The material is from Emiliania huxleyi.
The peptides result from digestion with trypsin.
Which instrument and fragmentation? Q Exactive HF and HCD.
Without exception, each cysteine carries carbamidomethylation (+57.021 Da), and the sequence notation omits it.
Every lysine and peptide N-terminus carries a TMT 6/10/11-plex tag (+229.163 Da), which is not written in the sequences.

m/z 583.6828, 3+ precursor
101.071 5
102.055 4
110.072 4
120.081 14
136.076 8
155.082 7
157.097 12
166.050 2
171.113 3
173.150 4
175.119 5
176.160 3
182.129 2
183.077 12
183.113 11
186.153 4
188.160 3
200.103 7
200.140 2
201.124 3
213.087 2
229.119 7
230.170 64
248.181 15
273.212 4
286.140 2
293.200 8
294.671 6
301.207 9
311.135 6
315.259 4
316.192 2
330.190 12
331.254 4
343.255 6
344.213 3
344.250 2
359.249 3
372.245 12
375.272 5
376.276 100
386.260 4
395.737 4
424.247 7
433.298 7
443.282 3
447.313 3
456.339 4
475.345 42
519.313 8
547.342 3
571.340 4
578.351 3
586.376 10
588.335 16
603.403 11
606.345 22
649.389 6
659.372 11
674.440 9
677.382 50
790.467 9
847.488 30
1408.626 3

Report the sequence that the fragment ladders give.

The precursor at m/z 583.6828 with charge 3+ has a neutral mass of 1748.027 Da.

Series: y; read from: C-terminus; start: water plus a proton (19.018):
y1 376.276: +357.258 = K(+229.16)
y2 475.345: +99.069 = V
y3 603.403: +128.058 = Q
y4 674.440: +71.037 = A
Between the last y ion and the whole peptide (MH+): 1074.59 = a gap that this step does not resolve

b series, N-terminal end first, starting from the mass of a proton (1.007):
b1 301.207: +300.200 = A with the terminal +229.16
b2 372.245: +71.038 = A
b3 519.313: +147.068 = F
b4 606.345: +87.032 = S
b5 677.382: +71.037 = A
b6 790.467: +113.085 = L/I
b7 847.488: +57.021 = G

Between the cleavages of b 847.488 and y 674.440, by the precursor mass: 228.11 = a gap that fits D + L/I, or E + V, or M + P (order open)

Result: AAFSALG[gap 228.11]AQVK, incomplete where a mass is shown. Any L could be I.

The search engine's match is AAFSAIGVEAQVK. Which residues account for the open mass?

VE weighs 228.111, for the gap of 228.11.
The whole peptide comes to 1748.024 Da, against 1748.027 measured.

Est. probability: 99%
Ions assigned: 376.276 is y1 | 230.170 is tag ion | 677.382 is b5 | 475.345 is y2 | 847.488 is b7 | 606.345 is b4 | 588.335 is b4-H2O | 120.081 is imm(F) | 157.097 is internal GV | 372.245 is b2 | 659.372 is b5-H2O | 603.403 is y3 | 586.376 is y3-NH3 | 301.207 is b1 | 674.440 is y4 | 790.467 is b6 | 519.313 is b3 | 200.103 is internal AQ | 229.119 is internal VE | 649.389 is a5 | 101.071 is imm(Q) | 102.055 is imm(E) | 273.212 is a1 | 201.124 is internal VE-CO | 359.249 is y1-NH3 | 578.351 is a4 | 171.113 is internal IG | 286.140 is internal GVE | 344.250 is a2